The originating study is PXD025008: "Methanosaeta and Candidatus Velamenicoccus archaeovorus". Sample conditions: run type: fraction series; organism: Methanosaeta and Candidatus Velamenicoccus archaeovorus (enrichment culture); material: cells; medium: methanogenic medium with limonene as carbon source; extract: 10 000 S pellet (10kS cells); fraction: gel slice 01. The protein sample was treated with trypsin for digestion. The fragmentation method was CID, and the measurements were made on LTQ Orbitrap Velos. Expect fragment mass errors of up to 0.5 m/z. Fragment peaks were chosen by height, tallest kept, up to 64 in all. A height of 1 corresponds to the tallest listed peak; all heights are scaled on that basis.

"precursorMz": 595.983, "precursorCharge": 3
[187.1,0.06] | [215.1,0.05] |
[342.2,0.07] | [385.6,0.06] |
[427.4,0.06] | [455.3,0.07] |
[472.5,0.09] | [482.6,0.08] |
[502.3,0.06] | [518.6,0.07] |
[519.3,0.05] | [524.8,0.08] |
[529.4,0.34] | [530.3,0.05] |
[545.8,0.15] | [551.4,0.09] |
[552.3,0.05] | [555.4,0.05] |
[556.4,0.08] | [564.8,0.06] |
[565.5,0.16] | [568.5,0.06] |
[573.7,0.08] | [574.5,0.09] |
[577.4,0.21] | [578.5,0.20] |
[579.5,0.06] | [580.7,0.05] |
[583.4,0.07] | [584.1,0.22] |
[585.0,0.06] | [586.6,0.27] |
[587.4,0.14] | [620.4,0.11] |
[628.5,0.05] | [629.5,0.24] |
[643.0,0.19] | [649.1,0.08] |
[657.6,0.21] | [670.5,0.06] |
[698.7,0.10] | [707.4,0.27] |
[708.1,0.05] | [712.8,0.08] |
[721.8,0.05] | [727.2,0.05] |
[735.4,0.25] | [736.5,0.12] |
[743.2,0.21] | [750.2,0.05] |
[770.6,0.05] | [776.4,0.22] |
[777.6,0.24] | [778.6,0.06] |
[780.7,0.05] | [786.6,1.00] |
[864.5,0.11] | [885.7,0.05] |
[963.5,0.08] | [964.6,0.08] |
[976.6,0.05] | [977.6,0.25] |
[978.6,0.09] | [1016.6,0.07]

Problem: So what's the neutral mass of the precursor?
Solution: 1784.927 Da, found by subtracting 1.00728 from the m/z and multiplying the difference by 3.

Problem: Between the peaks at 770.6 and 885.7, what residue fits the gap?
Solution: The observed gap, 115.1, agrees with the residue mass of aspartate (D), 115.0.

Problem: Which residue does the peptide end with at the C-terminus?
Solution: Arginine, R.

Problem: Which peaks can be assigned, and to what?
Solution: 472.5 [y4]; 529.4 [y5]; 657.6 [y6]; 770.6 [y7]; 885.7 [y8]; 643.0 [y12^2+]; 707.4 [y13^2+]; 743.2 [y14^2+]; 786.6 [y15^2+]; 215.1 [b2]; 502.3 [b5]; 1016.6 [b10]; 565.5 [b11^2+]; 629.5 [b12^2+]; 777.6 [y15-H2O^2+]; 620.4 [b12-H2O^2+]; 530.3 [y5 M+1]

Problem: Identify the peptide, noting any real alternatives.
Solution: {"DVSAETGKIDLQGPLSR": 0.99}

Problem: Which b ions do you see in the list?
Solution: b2, b5, b10, b11 and b12.